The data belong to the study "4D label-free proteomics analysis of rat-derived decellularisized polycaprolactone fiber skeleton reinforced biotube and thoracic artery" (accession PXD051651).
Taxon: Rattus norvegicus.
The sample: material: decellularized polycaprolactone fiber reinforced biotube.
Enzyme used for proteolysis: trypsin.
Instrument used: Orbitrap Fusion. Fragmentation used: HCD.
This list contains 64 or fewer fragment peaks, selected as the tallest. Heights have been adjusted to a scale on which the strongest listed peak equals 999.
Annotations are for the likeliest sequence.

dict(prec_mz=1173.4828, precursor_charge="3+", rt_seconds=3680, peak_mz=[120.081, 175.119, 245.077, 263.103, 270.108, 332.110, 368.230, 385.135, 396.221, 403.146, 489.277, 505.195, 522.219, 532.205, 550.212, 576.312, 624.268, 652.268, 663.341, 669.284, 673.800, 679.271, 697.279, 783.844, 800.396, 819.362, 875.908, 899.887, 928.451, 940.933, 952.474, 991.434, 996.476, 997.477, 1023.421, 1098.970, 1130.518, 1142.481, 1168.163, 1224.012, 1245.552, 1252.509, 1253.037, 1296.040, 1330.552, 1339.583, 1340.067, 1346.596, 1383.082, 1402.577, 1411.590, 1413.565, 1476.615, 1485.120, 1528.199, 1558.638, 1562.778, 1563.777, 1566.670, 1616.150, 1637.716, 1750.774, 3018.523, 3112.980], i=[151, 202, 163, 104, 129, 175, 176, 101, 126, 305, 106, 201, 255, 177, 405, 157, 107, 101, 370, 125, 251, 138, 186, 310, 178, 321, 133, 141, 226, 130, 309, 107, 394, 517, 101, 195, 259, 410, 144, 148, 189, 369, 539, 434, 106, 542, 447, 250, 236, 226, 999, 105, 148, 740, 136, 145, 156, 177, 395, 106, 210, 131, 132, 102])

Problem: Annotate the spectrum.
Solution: y1 +R 175.119 | y5 489.277 | y6 +S 576.312 | y7 +S 663.341 | y8 +H 800.396 | y9 +Q 928.451 | y11 +SD 1130.518 | y12 +D 1245.552 | y13 +T 1346.596 | y13^2 673.800 | y15 +GY 1566.670 | y15^2 783.844 | y16 +A 1637.716 | y16^2 819.362 | y17 +L 1750.774 | y17^2 875.908 | y21^2 1098.970 | y22^2 +S 1142.481 | y23^2 +Y 1224.012 | y24^2 +G 1252.509 | y25^2 +S 1296.040 | y26^2 +S 1339.583 | y27^2 +S 1383.082 | y28^2 +G 1411.590 | y29^2 +F 1485.120 | y30^2 +F 1558.638 | b4 403.146 | b5 +F 550.212 | b6 +F 697.279 | b32^2 1616.150 | y26-H2O^2 1330.552 | y28-H2O^2 1402.577 | y29-NH3^2 1476.615 | b3-H2O 270.108 | b4-H2O 385.135 | b5-H2O 532.205 | b6-H2O 679.271 | a5 522.219 | a6 669.284 | internal ED 245.077 | internal DF 263.103 | internal SED 332.110 | imm. F 120.081

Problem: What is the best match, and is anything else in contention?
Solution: ASEDFFGSSSGYSSEDDLAGYTDSDQHSSGSGLR [almost certain, 99%]

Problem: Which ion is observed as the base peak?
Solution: The annotation at m/z 1411.590 is y28^2, which stands for the last 28 residues (GSSSGYSSEDDLAGYTDSDQHSSGSGLR), charge 2+.

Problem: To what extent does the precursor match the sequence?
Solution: The theoretical m/z is 1173.4840, which gives an error of -1.0 ppm.

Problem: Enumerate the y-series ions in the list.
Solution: y1, y5, y6, y7, y8, y9, y11, y12, y13, y15, y16, y17, y21, y22, y23, y24, y25, y26, y27, y28, y29 and y30.

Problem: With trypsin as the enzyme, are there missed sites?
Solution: No site was missed.